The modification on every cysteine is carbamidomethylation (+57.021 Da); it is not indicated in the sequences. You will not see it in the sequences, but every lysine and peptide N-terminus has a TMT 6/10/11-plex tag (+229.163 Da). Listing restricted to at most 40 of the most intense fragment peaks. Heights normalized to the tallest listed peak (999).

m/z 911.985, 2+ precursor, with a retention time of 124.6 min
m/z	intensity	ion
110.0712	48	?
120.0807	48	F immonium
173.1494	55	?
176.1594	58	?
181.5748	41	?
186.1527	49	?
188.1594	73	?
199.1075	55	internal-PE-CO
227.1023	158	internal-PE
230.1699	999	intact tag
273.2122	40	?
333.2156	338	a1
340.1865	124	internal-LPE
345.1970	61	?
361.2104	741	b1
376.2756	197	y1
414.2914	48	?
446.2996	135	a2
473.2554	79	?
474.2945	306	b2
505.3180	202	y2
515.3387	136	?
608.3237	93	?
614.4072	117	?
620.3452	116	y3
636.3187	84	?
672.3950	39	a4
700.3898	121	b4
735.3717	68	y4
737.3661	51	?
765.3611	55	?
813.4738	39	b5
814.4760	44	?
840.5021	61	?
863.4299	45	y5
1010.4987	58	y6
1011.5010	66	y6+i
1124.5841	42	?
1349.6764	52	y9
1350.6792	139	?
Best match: MLPELFQDDEK, probability 0.99
Molecular formula: C76[13C]8H133N15[15N]2O25S
Bonds covered: 9 of 10
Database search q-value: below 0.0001
Protein: Unconventional myosin-Va (Myo5a, Q99104)
Observed mass: 1821.955 Da
Residues whose order the peaks leave open: P3-E4

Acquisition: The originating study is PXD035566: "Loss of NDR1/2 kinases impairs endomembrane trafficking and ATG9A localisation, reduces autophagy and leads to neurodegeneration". The sample analysed here came from Mus musculus. Experimental condition: strain: C57BL/6J background; material: hippocampus; time: postnatal day 20; extract: total proteome (phospho-enrichment flow-through), high-pH reversed-phase fraction; tmt mix: 5 control and 5 Ndr1/2 double knockout hippocampi; fraction: high-pH fraction 4. The digesting enzyme was trypsin. Fragmentation by HCD; spectra measured on Orbitrap Eclipse.